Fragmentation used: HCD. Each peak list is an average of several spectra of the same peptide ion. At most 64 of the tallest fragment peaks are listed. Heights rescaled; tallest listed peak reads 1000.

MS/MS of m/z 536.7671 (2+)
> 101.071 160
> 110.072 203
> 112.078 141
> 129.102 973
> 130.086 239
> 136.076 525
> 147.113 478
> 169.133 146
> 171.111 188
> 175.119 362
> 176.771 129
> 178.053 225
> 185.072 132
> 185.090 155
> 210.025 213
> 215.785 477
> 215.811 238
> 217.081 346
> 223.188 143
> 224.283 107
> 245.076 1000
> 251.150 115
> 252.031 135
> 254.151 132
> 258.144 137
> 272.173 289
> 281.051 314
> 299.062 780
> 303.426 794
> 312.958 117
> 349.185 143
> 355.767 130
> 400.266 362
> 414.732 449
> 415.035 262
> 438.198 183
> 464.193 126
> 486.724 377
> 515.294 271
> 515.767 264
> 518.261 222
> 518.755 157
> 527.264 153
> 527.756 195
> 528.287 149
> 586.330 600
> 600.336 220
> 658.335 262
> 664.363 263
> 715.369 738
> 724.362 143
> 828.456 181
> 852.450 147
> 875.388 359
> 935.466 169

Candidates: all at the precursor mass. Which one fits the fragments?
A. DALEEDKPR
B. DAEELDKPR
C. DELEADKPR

DELEADKPR (C).

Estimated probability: 0.99
Fragment assignments: b2 at 245.076, y6 at 715.369, y5 at 586.330, y7²⁺ at 414.732, y1 at 175.119, y3 at 400.266, a2 at 217.081, y2 at 272.173, y4 at 515.294, precursor-H2O²⁺ at 527.756, y7 at 828.456, y6-H2O²⁺ at 349.185